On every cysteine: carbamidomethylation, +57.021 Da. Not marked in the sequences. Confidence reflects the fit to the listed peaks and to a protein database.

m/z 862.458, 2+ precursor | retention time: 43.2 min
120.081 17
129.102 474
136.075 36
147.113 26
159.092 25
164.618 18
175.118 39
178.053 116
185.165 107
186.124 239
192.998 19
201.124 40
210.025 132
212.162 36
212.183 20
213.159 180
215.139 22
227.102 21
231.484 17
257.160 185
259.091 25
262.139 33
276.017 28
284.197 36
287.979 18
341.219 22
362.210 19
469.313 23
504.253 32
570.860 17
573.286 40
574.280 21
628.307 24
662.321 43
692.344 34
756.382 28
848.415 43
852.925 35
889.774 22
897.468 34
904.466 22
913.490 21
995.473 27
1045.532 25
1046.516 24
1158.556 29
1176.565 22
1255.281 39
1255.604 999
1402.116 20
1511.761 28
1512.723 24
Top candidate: VLAGKPYFSVASGGGTGR (prob. 99%)
Modified residues: none
Explained intensity: 58%
Bond coverage: 9 of 17
Neutral mass: 1722.901 Da
Ions assigned: y13 = 1255.604, GK internal = 186.124, AGK internal = 257.160, b2 = 213.159, a2 = 185.165, y8 = 662.321, y10 = 848.415, y1 = 175.118, b3 = 284.197, Y immonium = 136.075, y6 = 504.253, y12 = 1158.556, y16 = 1511.761, y16 2+ = 756.382, y13 2+ = 628.307, b5 = 469.313, b4 = 341.219, F immonium = 120.081

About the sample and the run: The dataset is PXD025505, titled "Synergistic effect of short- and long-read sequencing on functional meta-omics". Experimental condition: organism: human gut metagenome; material: feces; clinical group: healthy; extract: protein fraction from sequential DNA/RNA/protein extraction, in-gel tryptic digest. Peptides were produced with trypsin as the protease. For these measurements the instrument was Q Exactive HF.